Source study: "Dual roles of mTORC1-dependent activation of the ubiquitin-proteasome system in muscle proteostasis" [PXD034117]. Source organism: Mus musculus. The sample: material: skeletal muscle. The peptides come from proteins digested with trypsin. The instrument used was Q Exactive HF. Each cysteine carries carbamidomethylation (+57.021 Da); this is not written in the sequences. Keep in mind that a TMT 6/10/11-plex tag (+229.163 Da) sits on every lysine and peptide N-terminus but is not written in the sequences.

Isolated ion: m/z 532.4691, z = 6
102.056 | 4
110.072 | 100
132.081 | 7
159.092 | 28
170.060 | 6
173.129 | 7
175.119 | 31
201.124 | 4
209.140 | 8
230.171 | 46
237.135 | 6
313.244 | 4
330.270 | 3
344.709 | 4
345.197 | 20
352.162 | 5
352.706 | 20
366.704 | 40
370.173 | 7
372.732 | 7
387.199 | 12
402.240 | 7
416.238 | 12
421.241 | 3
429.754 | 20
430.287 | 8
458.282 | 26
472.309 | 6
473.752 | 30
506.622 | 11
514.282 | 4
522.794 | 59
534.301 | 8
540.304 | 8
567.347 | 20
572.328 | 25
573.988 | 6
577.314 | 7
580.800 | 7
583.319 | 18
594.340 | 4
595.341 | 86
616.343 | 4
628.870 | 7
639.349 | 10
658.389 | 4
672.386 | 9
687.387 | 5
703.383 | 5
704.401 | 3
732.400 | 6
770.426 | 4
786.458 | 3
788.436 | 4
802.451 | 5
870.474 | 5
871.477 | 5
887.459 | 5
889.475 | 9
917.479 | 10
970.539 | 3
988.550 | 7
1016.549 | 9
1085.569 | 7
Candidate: DLHHVDVDKTEVSLVWNKPDR 99%
Modifications: only the fixed ones | Elemental formula: C134[13C]12H232N35[15N]3O41 | Calculated monoisotopic mass: 3188.7551 Da | Precursor error: +5.0 ppm | Matched intensity: 82% | Cleavages seen: 18 of 20 | Organism: Mus musculus | Residues the ladder does not order: V7-D8, P19-D20
Peaks accounted for: 102.056 Imm-E, 110.072 Imm-H, 159.092 Imm-W, 173.129 internal SL-CO, 175.119 y1, 201.124 internal SL, 209.140 internal HV-CO, 230.171 intact tag, 237.135 internal HV, 345.197 b1, 352.162 internal HVD, 366.704 b4++, 370.173 y3-NH3, 372.732 y4++, 387.199 y3, 416.238 b5++, 421.241 y5-NH3++, 429.754 y5++, 430.287 a2, 458.282 b2, 472.309 internal NK, 473.752 b6++, 506.622 b9+++, 514.282 b7-H2O++, 522.794 y6++, 540.304 b10+++, 567.347 a3, 572.328 y7++, 580.800 b8++, 583.319 b11+++, 595.341 b3, 616.343 b12+++, 628.870 y8++, 658.389 internal WNK, 672.386 y9++, 687.387 internal DVDK, 703.383 internal DKTE, 704.401 a4, 732.400 b4